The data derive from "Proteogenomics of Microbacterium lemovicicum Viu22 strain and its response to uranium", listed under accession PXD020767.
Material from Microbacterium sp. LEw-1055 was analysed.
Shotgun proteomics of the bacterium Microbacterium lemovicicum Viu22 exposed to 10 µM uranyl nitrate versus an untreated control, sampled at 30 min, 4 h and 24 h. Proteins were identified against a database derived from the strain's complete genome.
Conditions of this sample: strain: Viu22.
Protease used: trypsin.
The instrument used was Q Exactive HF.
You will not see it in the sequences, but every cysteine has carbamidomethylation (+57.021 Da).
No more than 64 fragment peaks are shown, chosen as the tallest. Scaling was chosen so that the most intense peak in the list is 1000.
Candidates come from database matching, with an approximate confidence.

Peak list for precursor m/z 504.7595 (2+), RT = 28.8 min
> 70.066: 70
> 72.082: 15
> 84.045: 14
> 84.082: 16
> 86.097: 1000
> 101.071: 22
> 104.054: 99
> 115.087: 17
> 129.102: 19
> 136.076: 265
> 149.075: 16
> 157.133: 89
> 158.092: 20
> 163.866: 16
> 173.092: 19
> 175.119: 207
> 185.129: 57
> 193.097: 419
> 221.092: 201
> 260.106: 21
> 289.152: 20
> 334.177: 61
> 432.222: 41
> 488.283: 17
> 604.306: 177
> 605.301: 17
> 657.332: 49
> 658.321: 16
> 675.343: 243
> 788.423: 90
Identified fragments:
imm. L/I	86.10
a2	193.10
imm. Y	136.08
y6	675.34
y1	175.12
b2	221.09
y5	604.31
y7	788.42
internal IA-CO	157.13
b3	334.18
internal IA	185.13
y6-H2O	657.33
y3	432.22
imm. Q	101.07
y1-NH3	158.09
internal AT	173.09
y6-NH3	658.32
imm. E-H2O	84.05
Candidates: {"GYIATAQER": 0.99}
Precursor error: +0.8 ppm; Backbone bonds with an ion: 5 of 8; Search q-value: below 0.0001; Observed mass: 1007.504 Da; Residues the ladder does not order: G1-Y2, T5-A6, Q7-E8